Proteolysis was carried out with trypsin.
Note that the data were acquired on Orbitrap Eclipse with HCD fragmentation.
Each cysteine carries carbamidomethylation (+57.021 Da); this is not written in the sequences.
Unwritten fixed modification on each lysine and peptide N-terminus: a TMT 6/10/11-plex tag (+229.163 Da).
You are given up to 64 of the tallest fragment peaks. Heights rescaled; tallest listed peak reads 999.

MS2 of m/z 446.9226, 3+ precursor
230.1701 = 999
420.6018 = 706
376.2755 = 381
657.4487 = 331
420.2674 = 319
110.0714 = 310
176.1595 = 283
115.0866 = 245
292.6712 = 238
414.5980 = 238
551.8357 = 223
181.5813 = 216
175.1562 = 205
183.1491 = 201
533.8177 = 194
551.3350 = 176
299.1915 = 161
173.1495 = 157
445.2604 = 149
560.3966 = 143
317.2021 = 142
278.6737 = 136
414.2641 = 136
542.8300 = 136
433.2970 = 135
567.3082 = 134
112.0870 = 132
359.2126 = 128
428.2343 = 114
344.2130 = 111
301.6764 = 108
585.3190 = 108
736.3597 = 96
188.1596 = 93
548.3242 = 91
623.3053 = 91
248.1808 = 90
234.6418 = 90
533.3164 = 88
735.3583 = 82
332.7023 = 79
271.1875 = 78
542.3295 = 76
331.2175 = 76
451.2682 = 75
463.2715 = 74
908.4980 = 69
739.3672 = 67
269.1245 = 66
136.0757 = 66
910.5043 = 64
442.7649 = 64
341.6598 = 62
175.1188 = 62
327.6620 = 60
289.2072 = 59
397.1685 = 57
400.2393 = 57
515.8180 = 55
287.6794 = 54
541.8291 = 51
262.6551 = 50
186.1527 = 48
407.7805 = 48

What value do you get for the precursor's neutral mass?
From (m/z − 1.00728) × 3 we get 1337.746 Da.

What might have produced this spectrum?
S(ph)ERPIAK
How sure: 98%
Runners-up: none

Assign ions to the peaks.
112.0870 -> Imm-R-NH3, 230.1701 -> intact tag, 292.6712 -> b3-H3PO4^2+, 341.6598 -> b3^2+, 376.2755 -> y1, 397.1685 -> b1, 414.2641 -> precursor-H3PO4^3+, 428.2343 -> b2-H3PO4, 560.3966 -> y3, 657.4487 -> y4

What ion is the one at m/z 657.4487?
The ion at m/z 657.4487 is y4, corresponding to the last 4 residues (PIAK), charge 1+.